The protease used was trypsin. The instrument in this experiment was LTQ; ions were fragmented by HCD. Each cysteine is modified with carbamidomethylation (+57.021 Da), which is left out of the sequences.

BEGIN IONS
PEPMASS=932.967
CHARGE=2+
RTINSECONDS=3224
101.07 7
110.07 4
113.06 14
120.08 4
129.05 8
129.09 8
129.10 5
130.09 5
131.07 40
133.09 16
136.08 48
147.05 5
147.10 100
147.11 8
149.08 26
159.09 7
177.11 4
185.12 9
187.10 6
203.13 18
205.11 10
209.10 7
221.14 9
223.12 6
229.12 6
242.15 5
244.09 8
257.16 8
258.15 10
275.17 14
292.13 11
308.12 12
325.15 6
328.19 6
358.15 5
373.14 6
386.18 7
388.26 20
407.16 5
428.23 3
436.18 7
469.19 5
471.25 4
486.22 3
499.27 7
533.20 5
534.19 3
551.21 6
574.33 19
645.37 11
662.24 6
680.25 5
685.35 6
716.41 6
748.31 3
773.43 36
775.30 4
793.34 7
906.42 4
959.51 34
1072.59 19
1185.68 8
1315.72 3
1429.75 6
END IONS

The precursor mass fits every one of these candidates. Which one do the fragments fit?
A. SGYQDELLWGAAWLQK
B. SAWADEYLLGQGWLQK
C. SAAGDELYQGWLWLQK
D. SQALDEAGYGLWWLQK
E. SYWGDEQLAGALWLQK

(A)
b and y ion matches: 17 for A, 4 for B, 4 for C, 4 for D and 4 for E.

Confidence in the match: confident, 99%
Matched peaks: 101.07 -> Imm-Q, 129.10 -> y1-H2O, 130.09 -> y1-NH3, 136.08 -> Imm-Y, 147.11 -> y1, 159.09 -> Imm-W, 242.15 -> internal LQ, 244.09 -> internal QD, 257.16 -> y2-H2O, 258.15 -> y2-NH3, 275.17 -> y2, 292.13 -> internal YQ, 308.12 -> b3, 373.14 -> internal QDE, 386.18 -> internal WGAA, 388.26 -> y3, 407.16 -> internal YQD, 428.23 -> internal WLQ, 436.18 -> b4, 486.22 -> internal QDEL, 499.27 -> internal AWLQ, 533.20 -> b5-H2O, 534.19 -> b5-NH3, 551.21 -> b5, 574.33 -> y4, 645.37 -> y5, 662.24 -> b6-H2O, 680.25 -> b6, 716.41 -> y6, 773.43 -> y7, 793.34 -> b7, 906.42 -> b8, 959.51 -> y8, 1072.59 -> y9, 1185.68 -> y10, 1429.75 -> y12